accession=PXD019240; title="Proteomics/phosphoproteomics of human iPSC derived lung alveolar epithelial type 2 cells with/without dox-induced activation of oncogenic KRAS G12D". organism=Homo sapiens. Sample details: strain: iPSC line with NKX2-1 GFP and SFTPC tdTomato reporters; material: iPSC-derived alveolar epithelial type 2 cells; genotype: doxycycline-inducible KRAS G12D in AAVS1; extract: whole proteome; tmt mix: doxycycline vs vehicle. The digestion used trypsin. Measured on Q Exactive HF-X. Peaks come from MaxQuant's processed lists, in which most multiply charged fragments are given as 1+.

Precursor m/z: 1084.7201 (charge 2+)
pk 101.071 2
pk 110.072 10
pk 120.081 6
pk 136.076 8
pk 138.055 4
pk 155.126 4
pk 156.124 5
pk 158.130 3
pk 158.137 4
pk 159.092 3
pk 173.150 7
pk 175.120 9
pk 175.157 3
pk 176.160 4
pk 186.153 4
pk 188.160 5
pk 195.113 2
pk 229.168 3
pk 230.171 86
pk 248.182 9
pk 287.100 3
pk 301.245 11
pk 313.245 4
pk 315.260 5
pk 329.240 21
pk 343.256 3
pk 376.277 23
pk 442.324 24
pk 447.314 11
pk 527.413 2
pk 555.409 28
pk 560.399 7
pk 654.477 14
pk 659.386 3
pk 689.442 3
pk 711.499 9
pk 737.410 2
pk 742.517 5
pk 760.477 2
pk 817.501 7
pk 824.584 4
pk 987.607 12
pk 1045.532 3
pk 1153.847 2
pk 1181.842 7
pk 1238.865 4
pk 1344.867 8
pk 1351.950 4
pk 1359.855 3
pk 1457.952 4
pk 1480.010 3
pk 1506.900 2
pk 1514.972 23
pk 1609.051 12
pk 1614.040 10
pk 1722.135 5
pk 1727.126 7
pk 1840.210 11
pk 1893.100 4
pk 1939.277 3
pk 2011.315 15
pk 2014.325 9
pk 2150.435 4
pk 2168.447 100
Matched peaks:
230.17	tag ion
301.25	a1
329.24	b1
376.28	y1
442.32	b2
447.31	y2
527.41	a3
555.41	b3
560.40	y3
654.48	b4
689.44	y4
711.50	b5
760.48	y5
817.50	y6
824.58	b6
987.61	y8
1153.85	a7
1181.84	b7
1238.87	b8
1344.87	y9
1351.95	b9
1457.95	y10
1480.01	b11
1514.97	y11
1609.05	b12
1614.04	y12
1722.14	b13
1727.13	y13
1840.21	y14
2168.45	precursor
Best candidate: (+229.16)-VLLVGLK(+229.16)GLGAEIAK(+229.16)
Confidence: 0.99
Mods: a TMT 6/10/11-plex tag on the N-terminus, a TMT 6/10/11-plex tag on K7 and a TMT 6/10/11-plex tag on K15; Elemental formula: C93[13C]12H185N20[15N]3O24; Mass error: -0.9 ppm; Share of listed intensity explained: 74%; Bond coverage: 14 of 14; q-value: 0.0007; Protein: SUMO-activating enzyme subunit 1 (SAE1, Q9UBE0); Precursor neutral mass: 2167.426 Da